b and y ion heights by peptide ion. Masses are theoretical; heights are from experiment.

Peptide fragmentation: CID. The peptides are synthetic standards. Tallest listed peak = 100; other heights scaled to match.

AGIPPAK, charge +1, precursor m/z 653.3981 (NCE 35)
m/z 218.15 (I=1) "y2",
m/z 242.15 (I=1) "b3",
m/z 315.20 (I=10) "y3",
m/z 339.20 (I=2) "b4",
m/z 412.26 (I=100) "y4",
m/z 436.26 (I=1) "b5",
m/z 507.29 (I=8) "b6",
m/z 525.34 (I=5) "y5"

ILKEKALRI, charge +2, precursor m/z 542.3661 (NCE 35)
m/z 227.18 (I=3) "b2",
m/z 288.20 (I=7) "y2",
m/z 306.71 (I=1) "b5++",
m/z 342.23 (I=1) "b6++",
m/z 355.27 (I=5) "b3",
m/z 365.23 (I=4) "y6++",
m/z 401.29 (I=8) "y3",
m/z 429.28 (I=80) "y7++",
m/z 472.32 (I=19) "y4",
m/z 476.82 (I=35) "b8++",
m/z 484.31 (I=18) "b4",
m/z 485.82 (I=100) "y8++",
m/z 600.42 (I=32) "y5",
m/z 612.41 (I=5) "b5",
m/z 683.45 (I=2) "b6",
m/z 729.46 (I=43) "y6",
m/z 796.53 (I=3) "b7",
m/z 857.56 (I=24) "y7",
m/z 952.63 (I=1) "b8",
m/z 970.64 (I=2) "y8"

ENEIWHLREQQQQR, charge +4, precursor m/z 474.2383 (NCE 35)
m/z 152.09 (I=1) "y2++",
m/z 175.12 (I=1) "y1",
m/z 216.12 (I=1) "y3++",
m/z 244.09 (I=1) "b2",
m/z 280.15 (I=1) "y4++",
m/z 303.18 (I=9) "y2",
m/z 324.84 (I=2) "y7+++",
m/z 344.18 (I=1) "y5++",
m/z 360.19 (I=1) "b8+++",
m/z 362.53 (I=1) "y8+++",
m/z 373.14 (I=1) "b3",
m/z 403.20 (I=1) "b9+++",
m/z 405.18 (I=1) "b6++",
m/z 408.22 (I=17) "y9+++",
m/z 408.70 (I=17) "y6++",
m/z 431.24 (I=8) "y3",
m/z 445.89 (I=3) "b10+++",
m/z 470.24 (I=1) "y10+++",
m/z 486.22 (I=1) "b4",
m/z 486.75 (I=3) "y7++",
m/z 488.57 (I=2) "b11+++",
m/z 507.94 (I=100) "y11+++",
m/z 543.29 (I=31) "y8++",
m/z 550.95 (I=25) "y12+++",
m/z 559.29 (I=2) "y4",
m/z 573.94 (I=1) "b13+++",
m/z 588.97 (I=6) "y13+++",
m/z 604.30 (I=16) "b9++",
m/z 611.82 (I=11) "y9++",
m/z 668.33 (I=5) "b10++",
m/z 672.30 (I=1) "b5",
m/z 687.35 (I=1) "y5",
m/z 732.35 (I=1) "b11++",
m/z 761.41 (I=1) "y11++",
m/z 796.38 (I=1) "b12++",
m/z 809.36 (I=1) "b6",
m/z 816.40 (I=1) "y6",
m/z 860.41 (I=1) "b13++"